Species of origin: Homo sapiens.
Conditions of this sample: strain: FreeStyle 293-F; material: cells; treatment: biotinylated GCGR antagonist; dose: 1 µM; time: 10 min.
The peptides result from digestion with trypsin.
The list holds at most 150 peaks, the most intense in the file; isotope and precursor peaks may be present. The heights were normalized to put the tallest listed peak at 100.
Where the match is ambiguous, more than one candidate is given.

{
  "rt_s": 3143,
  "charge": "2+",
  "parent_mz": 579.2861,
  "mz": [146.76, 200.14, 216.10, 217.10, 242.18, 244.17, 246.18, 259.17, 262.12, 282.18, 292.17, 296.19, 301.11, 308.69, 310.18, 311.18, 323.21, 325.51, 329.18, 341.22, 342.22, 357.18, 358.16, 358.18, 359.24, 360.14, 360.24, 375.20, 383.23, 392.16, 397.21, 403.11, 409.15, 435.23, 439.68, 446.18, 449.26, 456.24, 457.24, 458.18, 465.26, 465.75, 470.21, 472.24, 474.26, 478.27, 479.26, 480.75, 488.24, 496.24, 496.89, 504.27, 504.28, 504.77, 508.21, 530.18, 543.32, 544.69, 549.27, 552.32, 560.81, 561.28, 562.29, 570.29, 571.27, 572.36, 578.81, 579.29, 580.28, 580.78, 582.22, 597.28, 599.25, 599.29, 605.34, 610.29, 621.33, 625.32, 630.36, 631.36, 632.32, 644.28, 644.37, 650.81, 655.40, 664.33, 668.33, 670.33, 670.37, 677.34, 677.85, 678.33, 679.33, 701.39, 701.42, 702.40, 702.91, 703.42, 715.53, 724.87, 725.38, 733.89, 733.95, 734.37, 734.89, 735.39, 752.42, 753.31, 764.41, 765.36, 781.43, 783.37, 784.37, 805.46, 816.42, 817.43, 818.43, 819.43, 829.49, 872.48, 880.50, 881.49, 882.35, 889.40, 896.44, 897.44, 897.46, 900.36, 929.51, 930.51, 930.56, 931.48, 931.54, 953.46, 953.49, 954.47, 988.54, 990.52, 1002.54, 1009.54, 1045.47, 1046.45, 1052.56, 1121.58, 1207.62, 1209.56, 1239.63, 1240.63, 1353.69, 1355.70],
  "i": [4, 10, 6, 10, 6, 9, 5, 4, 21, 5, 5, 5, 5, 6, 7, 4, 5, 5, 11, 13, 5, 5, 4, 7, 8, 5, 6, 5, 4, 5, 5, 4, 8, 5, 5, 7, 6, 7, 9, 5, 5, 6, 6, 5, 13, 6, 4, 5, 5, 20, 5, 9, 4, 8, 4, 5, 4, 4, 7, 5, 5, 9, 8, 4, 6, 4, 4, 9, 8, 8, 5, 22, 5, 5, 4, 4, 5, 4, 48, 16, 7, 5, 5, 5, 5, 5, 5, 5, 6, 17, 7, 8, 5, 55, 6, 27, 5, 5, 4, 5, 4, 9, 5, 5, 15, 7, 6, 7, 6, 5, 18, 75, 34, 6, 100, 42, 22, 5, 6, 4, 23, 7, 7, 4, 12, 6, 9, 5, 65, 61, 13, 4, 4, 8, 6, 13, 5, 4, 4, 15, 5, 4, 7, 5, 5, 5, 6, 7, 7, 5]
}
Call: (cam)-FGIWTGEYK
Conf.: 85%
PTMs: carbamidomethylation on the N-terminus; Theoretical neutral mass: 1156.5553 Da; Precursor error: +2.0 ppm; Intensity explained: 15%; Bonds covered: 6 of 8; Neutral mass: 1156.558 Da
Assigned peaks: y6 at 783.37, y6 13C at 784.37, y5 at 597.28, b2 at 262.12, y4 at 496.24, y7 at 896.44, b4 at 561.28, y8 at 953.46, y2 at 310.18, y7 13C at 897.44, y6-H2O at 765.36, b3 at 375.20, p-H2O++ at 570.29